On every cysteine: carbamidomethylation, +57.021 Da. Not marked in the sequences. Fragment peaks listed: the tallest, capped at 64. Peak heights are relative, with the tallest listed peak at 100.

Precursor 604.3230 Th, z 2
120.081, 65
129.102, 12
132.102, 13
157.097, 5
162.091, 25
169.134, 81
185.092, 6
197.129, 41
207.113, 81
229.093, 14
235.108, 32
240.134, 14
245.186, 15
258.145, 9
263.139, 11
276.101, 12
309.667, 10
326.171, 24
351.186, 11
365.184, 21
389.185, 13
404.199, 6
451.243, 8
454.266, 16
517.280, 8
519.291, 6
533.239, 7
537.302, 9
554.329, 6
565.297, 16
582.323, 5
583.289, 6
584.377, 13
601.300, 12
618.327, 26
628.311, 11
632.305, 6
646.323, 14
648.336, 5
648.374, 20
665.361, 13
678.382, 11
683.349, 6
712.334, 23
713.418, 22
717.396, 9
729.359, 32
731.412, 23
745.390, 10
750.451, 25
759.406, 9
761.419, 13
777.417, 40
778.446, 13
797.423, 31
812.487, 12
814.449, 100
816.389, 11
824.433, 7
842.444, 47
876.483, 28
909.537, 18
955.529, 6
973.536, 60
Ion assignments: y(1) = 132.102, y(2) = 245.186, y(5) = 648.374, y(6) = 777.417, y(7) = 876.483, y(8) = 973.536, b(2) = 235.108, y(5)-CH4SO = 584.377, y(6)-CH4SO = 713.418, y(6)-H2O = 759.406, y(7)-CH4SO = 812.487, y(8)-CH4SO = 909.537, y(8)-H2O = 955.529, a(2) = 207.113, int(PVE) = 326.171, int(M[+15.9949]QL) = 389.185, int(KM[+15.9949]Q) = 404.199, int(PVEK) = 454.266, int(KM[+15.9949]QL) = 517.280, int(EKM[+15.9949]Q) = 533.239, int(PVEKM[+15.9949]) = 601.300, int(PVEKM[+15.9949]Q) = 729.359, Imm-F = 120.081
Match: FSPVEKM[+15.9949]QLL
Confidence: secure
Formula: C55H90N12O16S | Calculated monoisotopic mass: 1206.6318 Da | Precursor error: -0.3 ppm | Share of listed intensity explained: 43% | Bonds covered: 6 of 9 | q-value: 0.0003 | Observed mass: 1206.631 Da

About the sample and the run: In terms of species, the sample is from Caenorhabditis elegans. Experimental condition: strain: syp-4::ha(ie29); gfp::cosa-1(meIs8); genotype: HA-tagged SYP-4, GFP-tagged COSA-1; material: meiotic nuclei from germline; time: young adult (48 hours after L1); medium: peptone-enriched nematode growth medium with E. coli OP50; treatment: bait: anti-HA antibody (SYP-4::HA); extract: anti-HA immunoprecipitation, in-gel digestion. Digestion of the proteins employed chymotrypsin.